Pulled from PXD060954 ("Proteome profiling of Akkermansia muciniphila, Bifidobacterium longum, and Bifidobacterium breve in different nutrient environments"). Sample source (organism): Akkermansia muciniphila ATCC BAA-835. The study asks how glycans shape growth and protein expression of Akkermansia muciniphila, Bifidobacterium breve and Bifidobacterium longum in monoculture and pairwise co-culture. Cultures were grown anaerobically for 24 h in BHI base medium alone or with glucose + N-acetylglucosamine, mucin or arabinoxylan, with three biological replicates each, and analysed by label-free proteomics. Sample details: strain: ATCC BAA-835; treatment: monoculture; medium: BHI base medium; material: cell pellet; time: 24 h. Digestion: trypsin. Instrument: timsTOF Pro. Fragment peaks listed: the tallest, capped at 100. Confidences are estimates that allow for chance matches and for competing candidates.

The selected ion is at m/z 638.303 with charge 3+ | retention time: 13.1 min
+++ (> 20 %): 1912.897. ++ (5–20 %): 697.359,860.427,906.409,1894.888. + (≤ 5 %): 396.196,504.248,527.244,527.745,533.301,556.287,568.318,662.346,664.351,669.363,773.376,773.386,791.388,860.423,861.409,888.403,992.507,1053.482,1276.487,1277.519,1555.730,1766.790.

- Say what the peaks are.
  396.196 is y6(2+), 504.248 is b9(2+), 527.244 is y8(2+), 527.745 is y8(2+)+i, 533.301 is y4, 568.318 is b6, 662.346 is y5, 669.363 is a7, 697.359 is b7, 773.376 is y6-18, 791.388 is y6, 860.427 is b8, 888.403 is y7-18, 906.409 is y7, 1053.482 is y8, 1555.730 is y12, 1766.790 is b15, 1912.897 is precursor

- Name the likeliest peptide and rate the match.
  GSGRPLEYFDEETREK
Confidence: 99%

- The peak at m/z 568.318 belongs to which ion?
  Peak at m/z 568.318, assigned b6: the first 6 residues (GSGRPL), charge 1+.

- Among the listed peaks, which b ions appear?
  b6, b7, b8, b9 and b15.

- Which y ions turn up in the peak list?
  y4, y5, y6, y7, y8 and y12.

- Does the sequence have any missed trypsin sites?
  No cut occurred after R14, so the count is 1.